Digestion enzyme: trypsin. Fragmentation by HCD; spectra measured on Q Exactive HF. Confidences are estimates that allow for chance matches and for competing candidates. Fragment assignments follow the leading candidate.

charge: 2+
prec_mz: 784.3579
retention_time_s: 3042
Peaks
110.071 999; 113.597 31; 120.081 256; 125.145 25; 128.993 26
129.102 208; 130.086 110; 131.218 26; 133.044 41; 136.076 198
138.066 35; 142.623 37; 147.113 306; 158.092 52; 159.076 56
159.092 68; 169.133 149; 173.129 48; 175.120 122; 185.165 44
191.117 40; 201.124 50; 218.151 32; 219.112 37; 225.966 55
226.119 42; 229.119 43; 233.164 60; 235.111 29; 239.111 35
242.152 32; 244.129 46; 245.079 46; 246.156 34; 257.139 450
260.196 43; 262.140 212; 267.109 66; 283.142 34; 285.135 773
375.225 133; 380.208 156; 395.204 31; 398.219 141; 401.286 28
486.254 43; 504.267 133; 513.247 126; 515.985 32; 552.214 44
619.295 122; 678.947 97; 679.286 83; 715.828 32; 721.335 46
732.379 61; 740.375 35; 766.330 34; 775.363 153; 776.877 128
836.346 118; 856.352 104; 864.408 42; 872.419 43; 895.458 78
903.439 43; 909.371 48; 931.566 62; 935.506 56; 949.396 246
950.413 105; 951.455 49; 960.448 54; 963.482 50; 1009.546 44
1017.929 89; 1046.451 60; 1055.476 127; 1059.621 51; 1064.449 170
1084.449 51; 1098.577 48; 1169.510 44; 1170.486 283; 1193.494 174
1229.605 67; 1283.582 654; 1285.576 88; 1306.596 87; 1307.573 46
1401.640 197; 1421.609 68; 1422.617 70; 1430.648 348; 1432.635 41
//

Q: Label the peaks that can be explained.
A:
147.113,y1 +K
262.140,y2 +D
375.225,y3 +L
504.267,y4 +E
619.295,y5 +D
732.379,y6 +L
1055.476,y8 +C(cam)Y
1170.486,y9 +D
1283.582,y10 +I
1430.648,y11 +F
715.828,y11^2
285.135,b2 +HF
398.219,b3 +I
513.247,b4 +D
836.346,b6 +C(cam)Y
1064.449,b8 +LD
1193.494,b9 +E
1421.609,b11 +LD
129.102,y1-18
130.086,y1-17
244.129,y2-18
486.254,y4-18
380.208,b3-18
1046.451,b8-18
257.139,a2
775.363,prec-18^2
201.124,internal ID-28
229.119,internal ID
245.079,internal DE
552.214,internal IDC(cam)Y
110.071,immonium H
120.081,immonium F
133.044,immonium C(cam)
136.076,immonium Y
1422.617,b11 isotope

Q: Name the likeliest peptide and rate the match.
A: HFIDC(cam)YLDELDK (prob. 99%)

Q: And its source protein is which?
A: Putative cytochrome P450 2F2-like (SMAX5B_017802, A0A2U9BX98), residues 262 to 273; the same sequence is also encoded elsewhere (other genes: 1).